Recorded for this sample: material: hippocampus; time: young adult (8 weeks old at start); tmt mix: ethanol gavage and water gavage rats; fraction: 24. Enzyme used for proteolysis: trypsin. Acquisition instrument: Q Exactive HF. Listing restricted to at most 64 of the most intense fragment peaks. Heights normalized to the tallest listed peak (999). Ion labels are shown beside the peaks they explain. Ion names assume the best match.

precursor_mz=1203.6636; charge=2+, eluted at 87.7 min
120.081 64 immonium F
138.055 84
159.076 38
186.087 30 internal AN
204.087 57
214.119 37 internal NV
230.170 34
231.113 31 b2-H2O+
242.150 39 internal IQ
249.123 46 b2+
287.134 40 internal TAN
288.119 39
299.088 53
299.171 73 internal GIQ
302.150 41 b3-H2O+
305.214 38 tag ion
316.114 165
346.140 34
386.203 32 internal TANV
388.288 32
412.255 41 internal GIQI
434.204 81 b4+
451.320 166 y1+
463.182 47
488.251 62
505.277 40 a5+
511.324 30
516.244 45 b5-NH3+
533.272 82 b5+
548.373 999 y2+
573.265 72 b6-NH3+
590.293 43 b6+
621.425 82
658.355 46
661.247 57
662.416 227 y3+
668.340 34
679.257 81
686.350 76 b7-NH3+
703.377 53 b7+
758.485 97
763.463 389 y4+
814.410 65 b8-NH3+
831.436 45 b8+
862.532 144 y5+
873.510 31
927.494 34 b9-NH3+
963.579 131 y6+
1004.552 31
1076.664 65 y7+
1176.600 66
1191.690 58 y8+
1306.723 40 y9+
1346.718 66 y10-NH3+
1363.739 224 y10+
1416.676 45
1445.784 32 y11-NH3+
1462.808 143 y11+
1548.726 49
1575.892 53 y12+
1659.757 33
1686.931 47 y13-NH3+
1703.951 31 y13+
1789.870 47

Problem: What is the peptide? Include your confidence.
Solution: FTANVGIQIVGDDLTVTNPK[TMTpro]
Estimated confidence: 99%